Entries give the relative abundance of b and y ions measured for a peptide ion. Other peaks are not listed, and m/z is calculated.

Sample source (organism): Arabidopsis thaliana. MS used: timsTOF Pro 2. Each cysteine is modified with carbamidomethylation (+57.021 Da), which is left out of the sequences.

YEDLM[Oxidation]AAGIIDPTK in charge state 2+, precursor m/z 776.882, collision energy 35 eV
mz=293.113, i=56, ion=b(2);
mz=345.213, i=81, ion=y(3);
mz=408.140, i=30, ion=b(3);
mz=460.240, i=40, ion=y(4);
mz=521.224, i=5, ion=b(4);
mz=573.324, i=100, ion=y(5);
mz=668.260, i=70, ion=b(5);
mz=686.408, i=35, ion=y(6);
mz=739.297, i=41, ion=b(6);
mz=743.430, i=49, ion=y(7);
mz=810.334, i=37, ion=b(7);
mz=814.467, i=43, ion=y(8);
mz=867.355, i=33, ion=b(8);
mz=885.504, i=38, ion=y(9);
mz=980.439, i=22, ion=b(9);
mz=1032.539, i=36, ion=y(10);
mz=1260.650, i=47, ion=y(12)

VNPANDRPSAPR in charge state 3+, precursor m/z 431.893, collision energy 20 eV
mz=342.201, i=9, ion=y(6)++;
mz=399.714, i=4, ion=y(7)++;
mz=430.241, i=9, ion=y(4);
mz=456.736, i=16, ion=y(8)++;
mz=492.254, i=10, ion=y(9)++;
mz=527.294, i=6, ion=y(5);
mz=540.781, i=100, ion=y(10)++;
mz=597.802, i=18, ion=y(11)++;
mz=683.395, i=9, ion=y(6);
mz=983.502, i=8, ion=y(9)

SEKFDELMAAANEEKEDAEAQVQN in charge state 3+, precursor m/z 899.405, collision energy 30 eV
mz=261.119, i=51, ion=y(2);
mz=360.188, i=68, ion=y(3);
mz=488.246, i=27, ion=y(4);
mz=526.242, i=89, ion=b(9)++;
mz=559.283, i=54, ion=y(5);
mz=561.760, i=82, ion=b(10)++;
mz=607.272, i=47, ion=b(5);
mz=630.789, i=53, ion=y(11)++;
mz=759.363, i=24, ion=y(7);
mz=849.399, i=33, ion=b(7);
mz=911.912, i=80, ion=b(16)++;
mz=969.425, i=94, ion=b(17)++;
mz=980.439, i=59, ion=b(8);
mz=1004.944, i=100, ion=b(18)++;
mz=1069.465, i=95, ion=b(19)++;
mz=1104.984, i=51, ion=b(20)++;
mz=1122.514, i=48, ion=b(10);
mz=1169.013, i=53, ion=b(21)++;
mz=1218.547, i=66, ion=b(22)++;
mz=1282.577, i=5, ion=b(23)++

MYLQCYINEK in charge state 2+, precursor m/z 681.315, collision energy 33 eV
mz=295.111, i=47, ion=b(2);
mz=390.198, i=66, ion=y(3);
mz=408.195, i=100, ion=b(3);
mz=503.282, i=78, ion=y(4);
mz=536.254, i=71, ion=b(4);
mz=666.346, i=41, ion=y(5);
mz=696.284, i=61, ion=b(5);
mz=826.376, i=52, ion=y(6);
mz=954.435, i=83, ion=y(7);
mz=1067.519, i=100, ion=y(8)

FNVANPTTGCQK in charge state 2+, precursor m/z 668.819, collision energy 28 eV
mz=262.119, i=31, ion=b(2);
mz=361.187, i=44, ion=b(3);
mz=432.224, i=28, ion=b(4);
mz=492.223, i=15, ion=y(4);
mz=546.267, i=29, ion=b(5);
mz=593.271, i=14, ion=y(5);
mz=694.319, i=32, ion=y(6);
mz=791.372, i=100, ion=y(7);
mz=905.415, i=32, ion=y(8);
mz=976.452, i=36, ion=y(9);
mz=1075.520, i=19, ion=y(10)

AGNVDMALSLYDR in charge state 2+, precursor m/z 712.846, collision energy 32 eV
mz=457.204, i=51, ion=b(5);
mz=588.245, i=38, ion=b(6);
mz=653.325, i=100, ion=y(5);
mz=659.282, i=49, ion=b(7);
mz=766.409, i=69, ion=y(6);
mz=837.446, i=56, ion=y(7);
mz=968.487, i=48, ion=y(8);
mz=1083.514, i=54, ion=y(9)

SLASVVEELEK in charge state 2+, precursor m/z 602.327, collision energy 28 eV
mz=647.325, i=59, ion=y(5);
mz=746.393, i=72, ion=y(6);
mz=845.461, i=38, ion=y(7);
mz=932.494, i=85, ion=y(8);
mz=1003.531, i=100, ion=y(9)

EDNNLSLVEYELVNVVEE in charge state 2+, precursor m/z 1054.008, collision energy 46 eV
mz=359.120, i=56, ion=b(3);
mz=376.171, i=57, ion=y(3);
mz=473.163, i=45, ion=b(4);
mz=586.247, i=40, ion=b(5);
mz=589.283, i=100, ion=y(5);
mz=688.351, i=6, ion=y(6);
mz=885.431, i=66, ion=b(8);
mz=1222.584, i=54, ion=y(10);
mz=1321.652, i=47, ion=y(11);
mz=1518.732, i=19, ion=b(13)

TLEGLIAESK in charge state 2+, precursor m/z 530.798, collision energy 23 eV
mz=215.139, i=100, ion=b(2);
mz=363.187, i=49, ion=y(3);
mz=514.287, i=60, ion=b(5);
mz=547.309, i=42, ion=y(5);
mz=660.393, i=15, ion=y(6);
mz=698.408, i=49, ion=b(7);
mz=717.414, i=49, ion=y(7);
mz=846.457, i=87, ion=y(8)